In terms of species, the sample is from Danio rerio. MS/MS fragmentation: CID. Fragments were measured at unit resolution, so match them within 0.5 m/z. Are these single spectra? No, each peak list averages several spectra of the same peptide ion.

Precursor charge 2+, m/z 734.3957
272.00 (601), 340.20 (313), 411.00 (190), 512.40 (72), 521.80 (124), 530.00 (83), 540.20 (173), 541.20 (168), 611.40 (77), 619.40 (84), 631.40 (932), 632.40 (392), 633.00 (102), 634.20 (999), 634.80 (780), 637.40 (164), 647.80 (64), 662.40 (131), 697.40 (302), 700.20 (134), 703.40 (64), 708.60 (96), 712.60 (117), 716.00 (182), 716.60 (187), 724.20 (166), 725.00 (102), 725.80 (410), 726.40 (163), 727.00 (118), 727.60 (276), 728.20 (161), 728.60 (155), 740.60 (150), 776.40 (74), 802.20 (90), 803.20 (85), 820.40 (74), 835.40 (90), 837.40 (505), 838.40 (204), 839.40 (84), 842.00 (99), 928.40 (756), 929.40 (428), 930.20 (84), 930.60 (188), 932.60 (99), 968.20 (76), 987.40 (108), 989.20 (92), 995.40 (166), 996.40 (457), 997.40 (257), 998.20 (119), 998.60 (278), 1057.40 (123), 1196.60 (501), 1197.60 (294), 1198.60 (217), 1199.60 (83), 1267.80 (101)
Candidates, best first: {"SLPIEPTVPFDPR": 0.99}
PTMs: none
Matched intensity: 50%
Order taken from the database: S1-L2, P3-I4, T7-V8, P9-D11, P12-R13
Peak annotations:
272.00 601 y2+
340.20 313 unassigned
411.00 190 b4+
512.40 72 a5+
521.80 124 unassigned
530.00 83 unassigned
540.20 173 b5+
541.20 168 unassigned
611.40 77 unassigned
619.40 84 b6-H2O+
631.40 932 y5+
632.40 392 y5+ isotope
633.00 102 unassigned
634.20 999 y11++
634.80 780 unassigned
637.40 164 b6+
647.80 64 unassigned
662.40 131 unassigned
697.40 302 unassigned
700.20 134 unassigned
703.40 64 unassigned
708.60 96 unassigned
712.60 117 unassigned
716.00 182 unassigned
716.60 187 unassigned
724.20 166 unassigned
725.00 102 unassigned
725.80 410 precursor-H2O++
726.40 163 unassigned
727.00 118 unassigned
727.60 276 unassigned
728.20 161 unassigned
728.60 155 unassigned
740.60 150 unassigned
776.40 74 unassigned
802.20 90 unassigned
803.20 85 unassigned
820.40 74 b8-NH3+
835.40 90 unassigned
837.40 505 b8+
838.40 204 b8+ isotope
839.40 84 unassigned
842.00 99 unassigned
928.40 756 y8+
929.40 428 y8+ isotope
930.20 84 unassigned
930.60 188 unassigned
932.60 99 unassigned
968.20 76 unassigned
987.40 108 unassigned
989.20 92 unassigned
995.40 166 unassigned
996.40 457 unassigned
997.40 257 unassigned
998.20 119 unassigned
998.60 278 unassigned
1057.40 123 y9+
1196.60 501 b11+
1197.60 294 b11+ isotope
1198.60 217 unassigned
1199.60 83 unassigned
1267.80 101 y11+